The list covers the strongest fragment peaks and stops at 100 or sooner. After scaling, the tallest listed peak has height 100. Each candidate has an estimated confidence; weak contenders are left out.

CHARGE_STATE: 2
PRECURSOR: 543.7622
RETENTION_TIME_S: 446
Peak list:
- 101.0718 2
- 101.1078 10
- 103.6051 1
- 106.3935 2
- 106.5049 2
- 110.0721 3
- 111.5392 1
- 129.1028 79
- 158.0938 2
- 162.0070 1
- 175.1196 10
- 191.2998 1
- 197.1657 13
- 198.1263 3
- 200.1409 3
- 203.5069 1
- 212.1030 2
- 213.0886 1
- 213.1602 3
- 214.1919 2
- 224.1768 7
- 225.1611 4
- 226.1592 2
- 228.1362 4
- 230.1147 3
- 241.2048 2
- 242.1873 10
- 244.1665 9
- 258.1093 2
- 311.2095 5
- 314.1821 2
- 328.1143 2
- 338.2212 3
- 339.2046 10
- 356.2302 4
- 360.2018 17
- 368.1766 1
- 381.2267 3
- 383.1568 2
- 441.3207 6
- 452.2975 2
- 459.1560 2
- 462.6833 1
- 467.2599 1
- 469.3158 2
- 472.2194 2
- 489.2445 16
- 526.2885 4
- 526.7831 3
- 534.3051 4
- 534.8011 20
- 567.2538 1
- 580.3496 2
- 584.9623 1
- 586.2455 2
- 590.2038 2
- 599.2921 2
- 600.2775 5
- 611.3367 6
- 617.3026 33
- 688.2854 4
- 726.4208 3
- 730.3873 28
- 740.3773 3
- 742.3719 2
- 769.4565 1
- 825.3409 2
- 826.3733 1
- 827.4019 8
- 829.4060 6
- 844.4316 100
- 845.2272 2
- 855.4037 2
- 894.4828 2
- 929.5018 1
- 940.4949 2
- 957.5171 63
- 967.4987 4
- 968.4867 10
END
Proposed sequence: QESMMVHPK (prob. 90%)
PTMs: none
Formula: C45H75N13O14S2
Precursor error: +9.3 ppm
Matched intensity: 23%
Cleavages seen: 5 of 8
From protein: Aldehyde oxidase and xanthine dehydrogenase, a/b hammerhead domain protein (DEACI_0286, A0A8S0WR06)
Protein positions: 425-433
Measured neutral mass: 1085.510 Da
Fragment matches: a1 at 101.0718, imm. K at 101.1078, imm. H at 110.0721, y1-H2O at 129.1028, a2 at 230.1147, y2 at 244.1665, b2 at 258.1093, b3-NH3 at 328.1143, y3 at 381.2267, b4-NH3 at 459.1560, b5-NH3 at 590.2038, y5 at 611.3367, b6-H2O at 688.2854, y6 at 742.3719, b7-H2O at 825.3409, y7 at 829.4060
Likely also present: KLNLQEGQR (2+), giving y1 at 175.1196, b2 at 242.1873, b3 at 356.2302, y3 at 360.2018, b4 at 469.3158, y4 at 489.2445, y5 at 617.3026, b6 at 726.4208, y6 at 730.3873, y7 at 844.4316, y8 at 957.5171

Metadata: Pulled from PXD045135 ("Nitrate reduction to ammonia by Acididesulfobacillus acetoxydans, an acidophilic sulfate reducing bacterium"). In terms of species, the sample is from Acididesulfobacillus acetoxydans. The digest was prepared with trypsin. Instrument: Orbitrap Exploris 480; fragmentation: HCD.